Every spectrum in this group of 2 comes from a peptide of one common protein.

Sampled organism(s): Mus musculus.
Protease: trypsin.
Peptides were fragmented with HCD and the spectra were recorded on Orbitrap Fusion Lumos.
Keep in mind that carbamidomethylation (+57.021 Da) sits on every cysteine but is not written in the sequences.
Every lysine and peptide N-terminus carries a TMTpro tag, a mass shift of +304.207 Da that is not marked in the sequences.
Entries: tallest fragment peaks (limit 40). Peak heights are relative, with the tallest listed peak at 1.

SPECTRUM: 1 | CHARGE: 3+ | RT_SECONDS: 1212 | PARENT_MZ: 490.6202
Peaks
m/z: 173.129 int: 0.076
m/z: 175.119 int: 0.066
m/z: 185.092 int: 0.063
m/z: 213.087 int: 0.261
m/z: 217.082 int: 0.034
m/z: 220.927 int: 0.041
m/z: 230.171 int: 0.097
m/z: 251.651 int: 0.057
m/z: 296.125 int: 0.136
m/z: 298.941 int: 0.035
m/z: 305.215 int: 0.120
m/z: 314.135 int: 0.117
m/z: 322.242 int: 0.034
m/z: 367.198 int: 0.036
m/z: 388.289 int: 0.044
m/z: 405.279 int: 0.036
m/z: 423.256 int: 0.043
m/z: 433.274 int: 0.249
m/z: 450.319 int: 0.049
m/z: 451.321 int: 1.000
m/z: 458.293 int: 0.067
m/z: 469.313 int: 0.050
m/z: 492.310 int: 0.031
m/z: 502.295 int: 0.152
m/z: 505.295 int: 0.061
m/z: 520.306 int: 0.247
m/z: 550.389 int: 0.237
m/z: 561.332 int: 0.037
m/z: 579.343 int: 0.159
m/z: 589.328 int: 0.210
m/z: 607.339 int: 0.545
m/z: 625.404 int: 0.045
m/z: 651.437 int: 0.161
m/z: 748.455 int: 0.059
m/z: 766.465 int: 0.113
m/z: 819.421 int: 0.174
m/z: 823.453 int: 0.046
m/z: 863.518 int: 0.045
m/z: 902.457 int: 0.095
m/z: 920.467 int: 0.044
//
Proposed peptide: QSSPDTVK [high, 99%]
Interpreted peaks: 451.321 (y1+), 607.339 (b3+), 213.087 (internal PD), 433.274 (b1+), 520.306 (b2+), 550.389 (y2+), 589.328 (b3-H2O+), 819.421 (b5+), 651.437 (y3+), 579.343 (a3+), 502.295 (b2-H2O+), 296.125 (internal PDT-H2O), 305.215 (tag ion), 314.135 (internal PDT), 766.465 (y4+), 902.457 (b6-H2O+), 185.092 (internal SP), 748.455 (y4-H2O+), 863.518 (y5+), 920.467 (b6+), 423.256 (y5-H2O++), 405.279 (a1+), 217.082 (internal DT), 492.310 (a2+)

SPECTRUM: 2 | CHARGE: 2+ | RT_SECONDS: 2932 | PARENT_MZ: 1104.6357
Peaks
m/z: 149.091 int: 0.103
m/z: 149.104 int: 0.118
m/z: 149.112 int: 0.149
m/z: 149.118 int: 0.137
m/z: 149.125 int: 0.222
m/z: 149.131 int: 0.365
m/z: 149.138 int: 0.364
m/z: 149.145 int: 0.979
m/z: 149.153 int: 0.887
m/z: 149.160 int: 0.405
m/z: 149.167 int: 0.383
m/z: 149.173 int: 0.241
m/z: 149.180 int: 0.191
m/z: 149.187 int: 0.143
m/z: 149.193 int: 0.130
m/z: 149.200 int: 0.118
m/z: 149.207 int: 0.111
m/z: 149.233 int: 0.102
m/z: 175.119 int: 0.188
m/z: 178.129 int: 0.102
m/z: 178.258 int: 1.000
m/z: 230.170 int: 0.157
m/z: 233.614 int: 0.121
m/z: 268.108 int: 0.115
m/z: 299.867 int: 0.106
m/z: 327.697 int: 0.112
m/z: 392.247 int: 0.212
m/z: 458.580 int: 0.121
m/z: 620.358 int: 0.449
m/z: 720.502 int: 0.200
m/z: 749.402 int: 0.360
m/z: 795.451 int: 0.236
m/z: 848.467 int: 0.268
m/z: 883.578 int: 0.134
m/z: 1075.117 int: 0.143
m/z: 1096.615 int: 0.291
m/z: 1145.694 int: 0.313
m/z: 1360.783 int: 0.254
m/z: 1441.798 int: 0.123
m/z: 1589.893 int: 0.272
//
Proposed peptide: SLDEVSQPAQELKR [fairly high, 90%]
Interpreted peaks: 620.358 (b3+), 749.402 (b4+), 1145.694 (y7+), 848.467 (b5+), 1360.783 (y9+), 392.247 (b1+), 720.502 (y3+), 175.119 (y1+)

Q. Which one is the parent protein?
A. Collagen alpha-3(VI) chain (Col6a3, E9PWQ3).